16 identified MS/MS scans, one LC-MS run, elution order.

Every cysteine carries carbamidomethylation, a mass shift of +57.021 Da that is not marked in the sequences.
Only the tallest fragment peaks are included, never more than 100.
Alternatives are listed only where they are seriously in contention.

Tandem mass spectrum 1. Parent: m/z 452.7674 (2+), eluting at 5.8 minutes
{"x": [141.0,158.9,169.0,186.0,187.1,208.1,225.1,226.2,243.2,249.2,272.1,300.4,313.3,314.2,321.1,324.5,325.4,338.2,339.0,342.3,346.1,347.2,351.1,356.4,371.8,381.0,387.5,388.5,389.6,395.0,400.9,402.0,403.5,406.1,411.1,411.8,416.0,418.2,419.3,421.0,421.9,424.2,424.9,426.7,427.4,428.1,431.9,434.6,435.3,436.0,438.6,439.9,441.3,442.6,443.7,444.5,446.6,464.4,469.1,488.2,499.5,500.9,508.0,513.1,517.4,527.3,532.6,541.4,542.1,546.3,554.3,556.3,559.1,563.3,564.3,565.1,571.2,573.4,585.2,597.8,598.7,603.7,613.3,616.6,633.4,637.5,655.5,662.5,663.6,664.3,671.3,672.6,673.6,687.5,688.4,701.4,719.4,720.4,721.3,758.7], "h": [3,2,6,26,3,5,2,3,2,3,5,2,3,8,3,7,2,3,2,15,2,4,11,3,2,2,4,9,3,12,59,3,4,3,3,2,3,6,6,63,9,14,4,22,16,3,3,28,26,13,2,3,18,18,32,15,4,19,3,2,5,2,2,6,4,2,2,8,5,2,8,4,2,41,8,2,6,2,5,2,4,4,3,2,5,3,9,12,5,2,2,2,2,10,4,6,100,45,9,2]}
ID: GKGVVLM[Oxidation]GK (confidence 0.99)
Interpreted peaks:
b2-NH3 169.0
b2 186.0
b3-NH3 226.2
b4 342.3
y3 351.1
b5-NH3 or y8++ 424.2
b5 441.3
p-H2O++ 443.7
y4 464.4
b6 554.3
y5 563.3
y5 isotope 564.3
y6 662.5
y6 isotope 663.6
y7 719.4
y7 isotope 720.4

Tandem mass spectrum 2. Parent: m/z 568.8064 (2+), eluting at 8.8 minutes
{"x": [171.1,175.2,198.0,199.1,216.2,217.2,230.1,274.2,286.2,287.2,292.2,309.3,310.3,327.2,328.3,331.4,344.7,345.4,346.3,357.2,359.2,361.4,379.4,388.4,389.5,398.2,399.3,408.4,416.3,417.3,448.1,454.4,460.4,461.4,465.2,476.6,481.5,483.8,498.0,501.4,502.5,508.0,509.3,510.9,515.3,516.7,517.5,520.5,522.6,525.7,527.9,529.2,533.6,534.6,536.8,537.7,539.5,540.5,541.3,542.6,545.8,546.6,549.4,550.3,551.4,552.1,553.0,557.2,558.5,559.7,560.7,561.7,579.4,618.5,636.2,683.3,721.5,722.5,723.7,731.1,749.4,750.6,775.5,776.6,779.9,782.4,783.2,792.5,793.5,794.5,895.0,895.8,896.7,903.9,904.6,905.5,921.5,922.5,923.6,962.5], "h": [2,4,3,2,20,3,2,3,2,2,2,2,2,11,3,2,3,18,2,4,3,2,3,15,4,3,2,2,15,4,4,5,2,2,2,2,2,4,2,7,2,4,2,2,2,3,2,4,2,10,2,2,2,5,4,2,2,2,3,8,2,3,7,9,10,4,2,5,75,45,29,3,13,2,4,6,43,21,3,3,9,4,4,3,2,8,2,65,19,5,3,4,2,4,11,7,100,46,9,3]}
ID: SKEAYGINVR (confidence 0.99)
Interpreted peaks:
y1 175.2
b2 216.2
y2 274.2
b3-H2O 327.2
b3 345.4
y3 388.4
y3 isotope 389.5
b4-H2O 398.2
b4 416.3
b4 isotope 417.3
y4 501.4
y4 isotope 502.5
y9++ 525.7
a5 551.4
y5 558.5
b5 579.4
y6 721.5
y6 isotope 722.5
b7 749.4
b7 isotope 750.6
y7-NH3 775.5
y7 792.5
y7 isotope 793.5
y8-NH3 904.6
y8-NH3 isotope 905.5
y8 921.5
y8 isotope 922.5

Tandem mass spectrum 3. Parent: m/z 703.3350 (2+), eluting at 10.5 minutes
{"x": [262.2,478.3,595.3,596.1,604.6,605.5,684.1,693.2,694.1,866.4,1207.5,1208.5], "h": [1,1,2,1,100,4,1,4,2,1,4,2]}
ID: VVPEDM[Oxidation]LQTDSR (confidence 0.90)
Interpreted peaks:
y2 262.2
y4 478.3
y10++ 604.6
y10 1207.5
y10 isotope 1208.5

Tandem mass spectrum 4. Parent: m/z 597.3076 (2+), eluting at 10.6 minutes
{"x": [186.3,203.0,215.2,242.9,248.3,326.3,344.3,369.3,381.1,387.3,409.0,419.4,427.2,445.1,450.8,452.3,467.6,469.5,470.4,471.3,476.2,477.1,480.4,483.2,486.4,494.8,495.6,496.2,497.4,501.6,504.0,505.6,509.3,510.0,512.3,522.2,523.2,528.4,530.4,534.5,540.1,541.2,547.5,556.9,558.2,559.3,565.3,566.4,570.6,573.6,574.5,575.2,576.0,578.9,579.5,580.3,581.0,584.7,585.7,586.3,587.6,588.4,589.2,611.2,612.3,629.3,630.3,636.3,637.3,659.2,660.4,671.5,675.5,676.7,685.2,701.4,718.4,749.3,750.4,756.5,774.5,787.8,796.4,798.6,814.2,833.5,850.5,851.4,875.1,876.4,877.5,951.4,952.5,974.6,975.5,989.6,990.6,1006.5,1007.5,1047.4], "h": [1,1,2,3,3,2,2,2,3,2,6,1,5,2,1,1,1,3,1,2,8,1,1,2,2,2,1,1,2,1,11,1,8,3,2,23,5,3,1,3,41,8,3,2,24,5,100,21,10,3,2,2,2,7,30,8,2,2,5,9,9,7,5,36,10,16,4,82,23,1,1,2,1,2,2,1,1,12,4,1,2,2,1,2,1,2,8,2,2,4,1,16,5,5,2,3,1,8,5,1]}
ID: EITTLAPSSM[Oxidation]K (confidence 0.99)
Interpreted peaks:
y3 381.1
b4-H2O 427.2
b4 445.1
y9++ 476.2
b5 558.2
b5 isotope 559.3
y5 565.3
y5 isotope 566.4
b6-H2O 611.2
b6-H2O isotope 612.3
b6 629.3
b6 isotope 630.3
y6 636.3
y6 isotope 637.3
y7 749.3
y7 isotope 750.4
y8 850.5
y8 isotope 851.4
y9 951.4
y9 isotope 952.5

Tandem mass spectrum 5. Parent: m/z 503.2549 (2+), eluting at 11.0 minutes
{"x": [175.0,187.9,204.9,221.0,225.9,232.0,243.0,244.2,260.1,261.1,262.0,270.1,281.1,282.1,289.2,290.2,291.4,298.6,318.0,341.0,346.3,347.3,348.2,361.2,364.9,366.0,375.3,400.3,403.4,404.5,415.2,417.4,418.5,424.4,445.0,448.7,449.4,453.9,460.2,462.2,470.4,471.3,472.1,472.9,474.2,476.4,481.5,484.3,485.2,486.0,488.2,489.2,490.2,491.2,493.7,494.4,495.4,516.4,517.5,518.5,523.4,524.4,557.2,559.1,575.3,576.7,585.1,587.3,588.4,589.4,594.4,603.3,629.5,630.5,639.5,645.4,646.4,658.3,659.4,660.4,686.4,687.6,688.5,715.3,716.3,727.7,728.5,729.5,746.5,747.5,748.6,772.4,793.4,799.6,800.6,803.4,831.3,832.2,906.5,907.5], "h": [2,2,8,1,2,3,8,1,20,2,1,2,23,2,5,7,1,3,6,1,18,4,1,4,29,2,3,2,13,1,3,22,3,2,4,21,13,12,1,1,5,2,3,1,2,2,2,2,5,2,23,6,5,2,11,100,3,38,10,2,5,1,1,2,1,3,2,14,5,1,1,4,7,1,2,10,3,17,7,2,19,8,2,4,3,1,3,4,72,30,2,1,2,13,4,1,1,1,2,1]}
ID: VCTEIIDR (confidence 0.99)
Interpreted peaks:
b2 260.1
y2 290.2
b3 361.2
y6-H2O++ 364.9
y3 403.4
y3 isotope 404.5
y7++ 453.9
p-H2O++ 494.4
y4 516.4
y4 isotope 517.5
b5 603.3
y5 645.4
y5 isotope 646.4
y6-H2O 728.5
y6 746.5
y6 isotope 747.5
y7 906.5
y7 isotope 907.5

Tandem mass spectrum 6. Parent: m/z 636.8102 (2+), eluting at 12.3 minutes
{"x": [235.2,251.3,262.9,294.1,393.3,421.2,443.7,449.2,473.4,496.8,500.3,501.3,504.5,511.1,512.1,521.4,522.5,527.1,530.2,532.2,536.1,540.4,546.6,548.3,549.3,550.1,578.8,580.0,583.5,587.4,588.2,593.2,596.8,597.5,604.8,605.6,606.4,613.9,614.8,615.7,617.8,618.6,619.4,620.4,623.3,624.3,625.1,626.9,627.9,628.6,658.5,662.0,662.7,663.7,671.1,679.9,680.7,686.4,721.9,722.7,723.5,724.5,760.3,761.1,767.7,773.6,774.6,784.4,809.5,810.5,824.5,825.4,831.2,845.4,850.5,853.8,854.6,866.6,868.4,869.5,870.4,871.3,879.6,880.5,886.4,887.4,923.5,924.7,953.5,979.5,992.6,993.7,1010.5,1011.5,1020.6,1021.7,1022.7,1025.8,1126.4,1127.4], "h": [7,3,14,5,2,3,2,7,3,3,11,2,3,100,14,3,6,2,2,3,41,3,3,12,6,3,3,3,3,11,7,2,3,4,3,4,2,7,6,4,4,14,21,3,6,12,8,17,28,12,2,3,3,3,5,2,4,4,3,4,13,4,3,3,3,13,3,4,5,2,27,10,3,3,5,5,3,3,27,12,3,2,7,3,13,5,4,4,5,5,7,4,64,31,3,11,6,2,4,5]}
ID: VYGETSNEVFK (confidence 0.99)
Interpreted peaks:
a2 235.2
b2 262.9
y2 294.1
y3 393.3
a4 421.2
b4 449.2
b5-H2O 532.2
y10++ 587.4
b6-H2O or y5-NH3 619.4
p-H2O++ 627.9
y6 723.5
y6 isotope 724.5
y7 824.5
y7 isotope 825.4
y8 953.5
b9 979.5
y9-H2O 992.6
y9-H2O isotope 993.7
y9 1010.5
y9 isotope 1011.5
b10 1126.4

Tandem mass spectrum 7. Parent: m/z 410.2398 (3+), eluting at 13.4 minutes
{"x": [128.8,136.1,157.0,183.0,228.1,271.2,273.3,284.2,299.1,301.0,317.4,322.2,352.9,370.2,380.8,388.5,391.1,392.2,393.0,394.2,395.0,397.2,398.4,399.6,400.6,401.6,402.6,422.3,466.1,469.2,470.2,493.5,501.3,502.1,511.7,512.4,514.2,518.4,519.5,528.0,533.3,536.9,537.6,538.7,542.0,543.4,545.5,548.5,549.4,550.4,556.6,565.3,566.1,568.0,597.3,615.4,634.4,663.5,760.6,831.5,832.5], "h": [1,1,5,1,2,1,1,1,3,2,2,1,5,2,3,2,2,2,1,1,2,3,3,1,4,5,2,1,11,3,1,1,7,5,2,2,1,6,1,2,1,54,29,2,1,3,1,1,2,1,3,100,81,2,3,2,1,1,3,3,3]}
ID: VGAAVAYSIIHK (confidence 0.99)
Interpreted peaks:
b2 157.0
b4 299.1
a5 370.2
y6++ 380.8
y3 397.2
y8++ 466.1
b6 469.2
b6 isotope 470.2
y9++ 501.3
y10++ 536.9
y11++ 565.3
y5 597.3
y6 760.6
y7 831.5

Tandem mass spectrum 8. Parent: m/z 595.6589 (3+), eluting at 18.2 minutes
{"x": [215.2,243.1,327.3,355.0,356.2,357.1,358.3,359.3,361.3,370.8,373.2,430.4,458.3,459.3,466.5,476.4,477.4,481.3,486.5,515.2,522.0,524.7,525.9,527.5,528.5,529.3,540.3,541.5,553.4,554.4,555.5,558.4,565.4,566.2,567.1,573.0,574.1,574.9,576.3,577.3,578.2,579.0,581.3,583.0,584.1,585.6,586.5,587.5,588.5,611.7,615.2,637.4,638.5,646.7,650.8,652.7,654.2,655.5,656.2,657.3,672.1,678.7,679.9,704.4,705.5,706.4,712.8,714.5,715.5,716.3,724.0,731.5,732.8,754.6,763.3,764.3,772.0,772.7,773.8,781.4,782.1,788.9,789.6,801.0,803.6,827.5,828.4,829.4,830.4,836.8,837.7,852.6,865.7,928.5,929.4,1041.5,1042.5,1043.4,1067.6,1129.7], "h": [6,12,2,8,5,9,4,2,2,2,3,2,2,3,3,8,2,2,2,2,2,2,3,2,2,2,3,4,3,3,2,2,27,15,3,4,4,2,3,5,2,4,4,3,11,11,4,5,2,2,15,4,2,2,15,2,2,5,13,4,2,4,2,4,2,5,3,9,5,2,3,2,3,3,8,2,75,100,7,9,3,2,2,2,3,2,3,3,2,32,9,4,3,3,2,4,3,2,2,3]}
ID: IEDQAVPTKVIDDITK (confidence 0.99)
Interpreted peaks:
b2 243.1
y3 361.3
y4 476.4
y4 isotope 477.4
y10++ 565.4
y11++ 615.2
y12++ 650.8
b6 656.2
b6 isotope 657.3
y6 704.4
y6 isotope 705.5
y13++ 714.5
y14-H2O++ or y14-NH3++ 763.3
y14++ 772.0
y7 803.6
y15++ 836.8
y10 1129.7

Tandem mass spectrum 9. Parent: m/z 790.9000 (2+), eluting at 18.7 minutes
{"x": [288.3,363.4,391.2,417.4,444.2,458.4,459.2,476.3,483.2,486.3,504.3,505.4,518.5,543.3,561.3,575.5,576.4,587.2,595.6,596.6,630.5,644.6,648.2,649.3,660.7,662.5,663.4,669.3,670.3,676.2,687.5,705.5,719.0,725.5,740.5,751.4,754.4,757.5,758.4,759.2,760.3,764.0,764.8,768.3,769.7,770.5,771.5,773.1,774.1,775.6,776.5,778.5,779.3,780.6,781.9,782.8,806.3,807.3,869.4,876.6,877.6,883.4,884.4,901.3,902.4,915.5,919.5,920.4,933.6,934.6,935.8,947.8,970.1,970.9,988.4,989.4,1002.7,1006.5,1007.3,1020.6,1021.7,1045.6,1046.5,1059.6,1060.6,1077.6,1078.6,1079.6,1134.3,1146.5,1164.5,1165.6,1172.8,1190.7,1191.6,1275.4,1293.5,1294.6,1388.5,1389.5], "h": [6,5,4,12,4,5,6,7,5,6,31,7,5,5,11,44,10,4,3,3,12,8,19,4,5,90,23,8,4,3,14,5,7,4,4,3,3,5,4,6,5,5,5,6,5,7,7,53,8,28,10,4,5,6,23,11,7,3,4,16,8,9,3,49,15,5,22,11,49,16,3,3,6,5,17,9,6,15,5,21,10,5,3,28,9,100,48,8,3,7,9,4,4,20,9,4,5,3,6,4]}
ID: AGDFLGSGTISGTELR (confidence 0.99)
Interpreted peaks:
y2 288.3
b4 391.2
y3 417.4
a5 476.3
b5-H2O 486.3
b5 504.3
b5 isotope 505.4
b6-H2O 543.3
b6 561.3
y5 575.5
y5 isotope 576.4
b7-H2O 630.5
b7 648.2
b7 isotope 649.3
y6 662.5
y6 isotope 663.4
b8 705.5
y7-H2O 757.5
y7 775.6
y7 isotope 776.5
a9 778.5
p-H2O++ 781.9
y8 876.6
y8 isotope 877.6
y9-H2O 915.5
b10 919.5
b10 isotope 920.4
y9 933.6
y9 isotope 934.6
b11 1006.5
b11 isotope 1007.3
y10 1020.6
y10 isotope 1021.7
b12-H2O 1045.6
b12-H2O isotope 1046.5
y11-H2O 1059.6
y11 1077.6
y11 isotope 1078.6
b13-H2O 1146.5
b13 1164.5
b13 isotope 1165.6
y12-H2O 1172.8
y12 1190.7
y12 isotope 1191.6

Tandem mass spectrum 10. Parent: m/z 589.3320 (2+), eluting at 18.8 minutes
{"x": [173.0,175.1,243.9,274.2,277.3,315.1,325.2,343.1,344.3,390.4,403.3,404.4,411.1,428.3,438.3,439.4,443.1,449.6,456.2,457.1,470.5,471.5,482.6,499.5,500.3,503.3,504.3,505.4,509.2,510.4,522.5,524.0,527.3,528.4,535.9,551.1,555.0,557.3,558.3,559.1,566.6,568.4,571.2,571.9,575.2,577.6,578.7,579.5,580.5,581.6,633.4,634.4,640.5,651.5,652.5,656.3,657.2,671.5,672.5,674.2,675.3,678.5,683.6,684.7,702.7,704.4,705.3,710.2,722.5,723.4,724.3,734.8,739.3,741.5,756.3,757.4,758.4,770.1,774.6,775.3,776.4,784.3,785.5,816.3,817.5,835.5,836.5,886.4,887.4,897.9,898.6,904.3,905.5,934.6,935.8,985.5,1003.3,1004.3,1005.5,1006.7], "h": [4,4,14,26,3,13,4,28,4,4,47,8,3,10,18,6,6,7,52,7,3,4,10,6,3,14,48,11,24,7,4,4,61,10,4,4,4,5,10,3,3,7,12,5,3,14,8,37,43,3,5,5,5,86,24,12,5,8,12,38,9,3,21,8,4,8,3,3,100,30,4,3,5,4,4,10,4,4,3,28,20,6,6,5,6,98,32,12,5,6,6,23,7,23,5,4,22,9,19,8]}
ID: TAAVLAFTEVR (confidence 0.99)
Interpreted peaks:
b2 173.0
y1 175.1
b3 243.9
y2 274.2
a4 315.1
b4-H2O 325.2
b4 343.1
y3 403.3
y3 isotope 404.4
a5 428.3
b5-H2O 438.3
b5-H2O isotope 439.4
b5 456.2
b5 isotope 457.1
y9++ 503.3
y4 504.3
y4 isotope 505.4
b6-H2O 509.2
b6-H2O isotope 510.4
b6 527.3
b6 isotope 528.4
p-H2O++ 580.5
y5 651.5
y5 isotope 652.5
b7-H2O 656.3
b7-H2O isotope 657.2
b7 674.2
b7 isotope 675.3
y6-H2O 704.4
y6 722.5
y6 isotope 723.4
b8-H2O 757.4
b8-H2O isotope 758.4
b8 775.3
y7-H2O 817.5
y7 835.5
y7 isotope 836.5
b9-H2O 886.4
b9-H2O isotope 887.4
b9 904.3
y8 934.6
b10-H2O 985.5
y9 1005.5
y9 isotope 1006.7

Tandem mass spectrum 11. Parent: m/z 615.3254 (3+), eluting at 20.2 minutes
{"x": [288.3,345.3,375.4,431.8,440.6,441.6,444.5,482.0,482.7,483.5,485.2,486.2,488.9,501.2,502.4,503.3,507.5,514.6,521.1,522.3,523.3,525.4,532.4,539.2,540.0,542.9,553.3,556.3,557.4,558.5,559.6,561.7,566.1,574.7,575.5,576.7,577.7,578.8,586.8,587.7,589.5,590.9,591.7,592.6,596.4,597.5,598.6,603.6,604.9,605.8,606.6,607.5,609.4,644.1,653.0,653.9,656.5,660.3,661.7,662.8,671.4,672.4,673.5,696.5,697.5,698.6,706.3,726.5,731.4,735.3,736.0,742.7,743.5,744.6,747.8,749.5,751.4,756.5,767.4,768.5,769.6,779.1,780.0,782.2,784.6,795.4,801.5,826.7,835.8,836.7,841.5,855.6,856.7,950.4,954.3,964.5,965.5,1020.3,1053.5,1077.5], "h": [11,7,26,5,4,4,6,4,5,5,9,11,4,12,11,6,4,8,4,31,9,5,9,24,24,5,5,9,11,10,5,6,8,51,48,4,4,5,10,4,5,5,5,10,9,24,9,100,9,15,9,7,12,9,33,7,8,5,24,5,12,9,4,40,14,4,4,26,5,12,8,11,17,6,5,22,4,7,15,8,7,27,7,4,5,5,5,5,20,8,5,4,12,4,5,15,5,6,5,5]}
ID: KVEM[Oxidation]LPSYLASSFSLR (confidence 0.99)
Interpreted peaks:
y2 288.3
b8++ 482.7
y4 522.3
y4 isotope 523.3
b10++ 574.7
y5 609.4
b12-H2O++ 653.0
y12++ 671.4
y6 696.5
y6 isotope 697.5
b13-H2O++ 726.5
y7 767.4
y7 isotope 768.5
b14++ 779.1
b7 801.5
b15++ 835.8
b8 964.5
b8 isotope 965.5

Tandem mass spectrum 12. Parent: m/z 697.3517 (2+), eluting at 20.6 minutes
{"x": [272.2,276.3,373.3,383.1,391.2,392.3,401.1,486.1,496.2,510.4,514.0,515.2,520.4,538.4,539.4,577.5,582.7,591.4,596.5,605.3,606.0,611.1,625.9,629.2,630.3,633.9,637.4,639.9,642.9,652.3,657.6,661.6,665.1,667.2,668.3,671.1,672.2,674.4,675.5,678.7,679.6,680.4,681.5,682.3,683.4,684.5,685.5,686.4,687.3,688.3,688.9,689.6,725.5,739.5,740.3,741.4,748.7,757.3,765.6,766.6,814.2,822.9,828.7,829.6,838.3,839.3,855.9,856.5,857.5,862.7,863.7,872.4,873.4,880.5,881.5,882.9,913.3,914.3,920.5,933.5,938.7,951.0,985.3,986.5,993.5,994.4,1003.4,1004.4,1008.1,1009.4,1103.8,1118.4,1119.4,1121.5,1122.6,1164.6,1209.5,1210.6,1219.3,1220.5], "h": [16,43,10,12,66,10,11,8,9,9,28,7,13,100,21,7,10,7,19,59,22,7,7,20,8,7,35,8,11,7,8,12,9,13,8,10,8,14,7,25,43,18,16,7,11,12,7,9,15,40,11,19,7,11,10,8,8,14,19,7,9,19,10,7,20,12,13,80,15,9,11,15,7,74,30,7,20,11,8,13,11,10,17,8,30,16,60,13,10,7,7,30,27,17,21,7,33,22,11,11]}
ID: AISELDQVFDTR (confidence 0.99)
Interpreted peaks:
b3 272.2
y2 276.3
a4 or y3-H2O 373.3
b4-H2O or y6++ 383.1
y3 391.2
y3 isotope 392.3
b4 401.1
b5-H2O 496.2
y4 538.4
y4 isotope 539.4
y10++ 605.3
b6 629.2
b6 isotope 630.3
y5 637.4
p-H2O++ 688.3
b7 757.3
b8-H2O 838.3
b8-H2O isotope 839.3
b8 856.5
b8 isotope 857.5
y7 880.5
y7 isotope 881.5
y8 993.5
y8 isotope 994.4
b9 1003.4
b9 isotope 1004.4
b10 1118.4
b10 isotope 1119.4
y9 1122.6
y10 1209.5
y10 isotope 1210.6

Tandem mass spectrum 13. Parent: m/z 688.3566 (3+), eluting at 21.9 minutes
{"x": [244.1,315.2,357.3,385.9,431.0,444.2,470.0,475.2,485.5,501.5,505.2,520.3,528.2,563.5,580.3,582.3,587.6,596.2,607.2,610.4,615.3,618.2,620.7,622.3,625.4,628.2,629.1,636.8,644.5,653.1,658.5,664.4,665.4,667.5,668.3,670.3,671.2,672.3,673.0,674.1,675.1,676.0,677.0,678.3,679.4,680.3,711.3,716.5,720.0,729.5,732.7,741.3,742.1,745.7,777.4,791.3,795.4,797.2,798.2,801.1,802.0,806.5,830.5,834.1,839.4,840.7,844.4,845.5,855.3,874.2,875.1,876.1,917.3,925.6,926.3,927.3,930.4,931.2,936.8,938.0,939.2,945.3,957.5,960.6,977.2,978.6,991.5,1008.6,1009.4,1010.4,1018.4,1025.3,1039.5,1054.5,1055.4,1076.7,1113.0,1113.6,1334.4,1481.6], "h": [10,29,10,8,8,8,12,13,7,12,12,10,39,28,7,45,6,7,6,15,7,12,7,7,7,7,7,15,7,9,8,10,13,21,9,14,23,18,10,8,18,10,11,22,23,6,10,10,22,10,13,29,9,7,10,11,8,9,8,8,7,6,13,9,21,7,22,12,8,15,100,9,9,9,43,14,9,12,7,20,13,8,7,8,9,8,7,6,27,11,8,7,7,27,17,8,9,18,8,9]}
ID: IVSYADAAM[Oxidation]APIDFPVAPAK (confidence 0.99)
Interpreted peaks:
y3 315.2
b10++ 505.2
y10++ 528.2
y11++ 563.5
y6 582.3
b12++ 610.4
y12++ 636.8
y7-H2O 711.3
y7 729.5
b14++ 741.3
b8 791.3
y16++ 801.1
b16-H2O++ 830.5
b16++ 839.4
y8 844.4
y8 isotope 845.5
b17++ 875.1
y18++ 926.3
y9 957.5
b10-H2O 991.5
b10 1009.4
b10 isotope 1010.4
y10 1054.5
y10 isotope 1055.4
b14 1481.6

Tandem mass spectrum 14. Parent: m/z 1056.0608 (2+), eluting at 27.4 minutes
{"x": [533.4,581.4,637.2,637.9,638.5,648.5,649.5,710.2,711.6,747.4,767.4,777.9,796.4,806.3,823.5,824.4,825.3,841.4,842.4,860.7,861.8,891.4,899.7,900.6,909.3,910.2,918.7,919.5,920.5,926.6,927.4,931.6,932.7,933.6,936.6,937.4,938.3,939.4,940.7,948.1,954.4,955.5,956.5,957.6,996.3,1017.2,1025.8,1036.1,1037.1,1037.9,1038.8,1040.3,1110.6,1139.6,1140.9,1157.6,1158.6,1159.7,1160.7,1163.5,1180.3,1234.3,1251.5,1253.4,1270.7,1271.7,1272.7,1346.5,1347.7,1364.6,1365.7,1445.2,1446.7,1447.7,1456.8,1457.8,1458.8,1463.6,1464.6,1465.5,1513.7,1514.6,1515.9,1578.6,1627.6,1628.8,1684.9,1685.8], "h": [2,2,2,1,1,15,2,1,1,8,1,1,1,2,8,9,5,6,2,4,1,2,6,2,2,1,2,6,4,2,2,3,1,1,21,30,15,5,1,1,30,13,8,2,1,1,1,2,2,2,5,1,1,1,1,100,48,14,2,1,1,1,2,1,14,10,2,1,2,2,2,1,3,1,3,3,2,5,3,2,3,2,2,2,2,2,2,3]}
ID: SIILGNGWIPEALVDEQTR (confidence 0.99)
Interpreted peaks:
y4 533.4
y5 648.5
y5 isotope 649.5
y6 747.4
b8-H2O 823.5
b8-NH3 824.4
b8-NH3 isotope 825.3
b8 841.4
b8 isotope 842.4
y7 860.7
y7 isotope 861.8
y16++ 899.7
y8 931.6
y8 isotope 932.7
b9-H2O 936.6
b9-NH3 937.4
b9-NH3 isotope 938.3
b9 954.4
b9 isotope 955.5
y10 1157.6
y10 isotope 1158.6
b12 1251.5
y11 1270.7
y11 isotope 1271.7
b13 1364.6
b13 isotope 1365.7
b14-NH3 1446.7
b14-NH3 isotope 1447.7
y12 1456.8
y12 isotope 1457.8
y13 1513.7
y13 isotope 1514.6

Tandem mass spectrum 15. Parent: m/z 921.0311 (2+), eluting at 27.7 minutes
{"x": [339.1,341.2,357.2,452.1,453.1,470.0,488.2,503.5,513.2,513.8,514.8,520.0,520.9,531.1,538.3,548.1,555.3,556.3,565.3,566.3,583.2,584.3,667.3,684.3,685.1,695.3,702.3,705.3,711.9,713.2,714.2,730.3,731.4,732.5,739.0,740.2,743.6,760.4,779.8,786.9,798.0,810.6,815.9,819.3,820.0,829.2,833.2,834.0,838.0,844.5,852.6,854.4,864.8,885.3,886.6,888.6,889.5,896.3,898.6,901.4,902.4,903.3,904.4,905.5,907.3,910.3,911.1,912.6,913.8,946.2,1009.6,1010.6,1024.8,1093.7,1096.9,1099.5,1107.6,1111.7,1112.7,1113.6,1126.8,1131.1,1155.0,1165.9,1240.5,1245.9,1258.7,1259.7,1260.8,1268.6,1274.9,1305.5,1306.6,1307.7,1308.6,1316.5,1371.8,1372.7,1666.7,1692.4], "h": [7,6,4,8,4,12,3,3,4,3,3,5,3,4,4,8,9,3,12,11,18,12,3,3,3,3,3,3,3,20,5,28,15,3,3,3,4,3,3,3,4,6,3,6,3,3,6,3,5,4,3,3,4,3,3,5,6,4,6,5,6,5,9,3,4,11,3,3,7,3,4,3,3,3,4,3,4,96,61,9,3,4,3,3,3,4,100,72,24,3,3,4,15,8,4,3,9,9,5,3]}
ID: ELNLIFPTPTAAALTIR (confidence 0.99)
Interpreted peaks:
b3-H2O 339.1
b3 357.2
b4-H2O 452.1
b4 470.0
a5 or y5-H2O 555.3
b5-H2O 565.3
b5 583.2
a6 702.3
b6-NH3 713.2
b6-NH3 isotope 714.2
b6 730.3
b6 isotope 731.4
b8-H2O 910.3
b8-H2O isotope 911.1
y11 1111.7
y11 isotope 1112.7
b10 1126.8
y12 1258.7
y12 isotope 1259.7
b12 1268.6
y13 1371.8
y13 isotope 1372.7

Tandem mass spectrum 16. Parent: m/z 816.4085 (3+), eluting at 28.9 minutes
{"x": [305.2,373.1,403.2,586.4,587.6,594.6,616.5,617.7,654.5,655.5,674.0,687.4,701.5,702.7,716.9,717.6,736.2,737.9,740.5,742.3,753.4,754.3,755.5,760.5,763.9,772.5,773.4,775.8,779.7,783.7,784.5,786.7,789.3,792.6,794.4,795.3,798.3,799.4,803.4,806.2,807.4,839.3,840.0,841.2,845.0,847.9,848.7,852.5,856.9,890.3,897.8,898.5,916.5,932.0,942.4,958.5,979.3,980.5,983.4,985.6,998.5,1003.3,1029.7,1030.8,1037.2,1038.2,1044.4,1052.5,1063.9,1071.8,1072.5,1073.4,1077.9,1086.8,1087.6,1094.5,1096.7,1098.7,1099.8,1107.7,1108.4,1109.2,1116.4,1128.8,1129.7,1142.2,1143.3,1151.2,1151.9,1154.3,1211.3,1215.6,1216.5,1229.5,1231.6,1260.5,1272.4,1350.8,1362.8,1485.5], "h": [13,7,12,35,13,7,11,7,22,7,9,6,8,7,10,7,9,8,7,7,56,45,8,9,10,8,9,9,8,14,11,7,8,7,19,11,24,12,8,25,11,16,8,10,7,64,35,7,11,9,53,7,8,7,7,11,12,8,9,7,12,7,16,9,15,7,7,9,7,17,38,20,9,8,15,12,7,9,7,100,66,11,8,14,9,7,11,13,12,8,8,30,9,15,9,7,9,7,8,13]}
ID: SGIDPALVEDFAFGNVNDPLAASK (confidence 0.90)
Interpreted peaks:
y3 305.2
b4 373.1
y6 586.4
b7 654.5
b7 isotope 655.5
y7 701.5
b8 753.4
y15++ 783.7
y16++ 847.9
y17++ 897.8
b21++ 1072.5
b22-H2O++ 1098.7
b22++ 1107.7
b23-H2O++ 1142.2
b23++ 1151.2
b12 1215.6
b12 isotope 1216.5
b13 1362.8

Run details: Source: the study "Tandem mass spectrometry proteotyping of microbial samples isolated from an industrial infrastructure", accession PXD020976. The digest was prepared with trypsin. Note that the instrument was LTQ Orbitrap. Fragment masses are of low resolution, good to about 0.5 m/z.